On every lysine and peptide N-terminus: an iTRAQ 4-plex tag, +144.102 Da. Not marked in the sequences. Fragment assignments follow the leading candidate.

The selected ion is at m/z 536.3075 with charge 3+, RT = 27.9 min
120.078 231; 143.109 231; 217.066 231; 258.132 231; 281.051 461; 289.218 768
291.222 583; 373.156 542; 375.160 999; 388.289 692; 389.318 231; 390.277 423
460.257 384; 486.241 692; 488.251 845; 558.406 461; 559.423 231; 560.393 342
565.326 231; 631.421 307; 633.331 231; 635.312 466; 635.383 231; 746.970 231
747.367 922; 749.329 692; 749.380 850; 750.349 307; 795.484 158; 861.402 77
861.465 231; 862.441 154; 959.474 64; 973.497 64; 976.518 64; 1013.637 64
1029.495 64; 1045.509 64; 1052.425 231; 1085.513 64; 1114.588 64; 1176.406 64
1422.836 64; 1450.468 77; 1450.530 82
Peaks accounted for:
  120.078 immonium F
  291.222 y1
  375.160 b2
  390.277 y2
  460.257 a3
  488.251 b3
  560.393 y4
  631.421 y5
  635.312 b4
  749.380 b5
  862.441 b6
  959.474 b7-NH3
  976.518 b7
  1029.495 b8-H2O
Sequence: DDLFNINAGIVK - 0.99
PTMs: only the fixed ones
Molecular formula: C67[13C]6H119N17[15N]2O21
Calculated mass: 1605.8970 Da
Matched intensity: 39%
Backbone bonds with an ion: 9 of 11
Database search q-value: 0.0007
Neutral mass: 1605.901 Da

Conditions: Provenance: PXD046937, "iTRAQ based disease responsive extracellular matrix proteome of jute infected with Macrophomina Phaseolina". Taxon: Corchorus olitorius. Sample details: run type: fraction series; material: seedling extracellular matrix; extract: CaCl2-extracted cell wall proteins; itraq mix: uninfected control (114), Macrophomina phaseolina infected 24 h (115), 48 h (116), 96 h (117); fraction: SCX fraction 6. The peptides result from digestion with trypsin. MS used: TripleTOF 6600.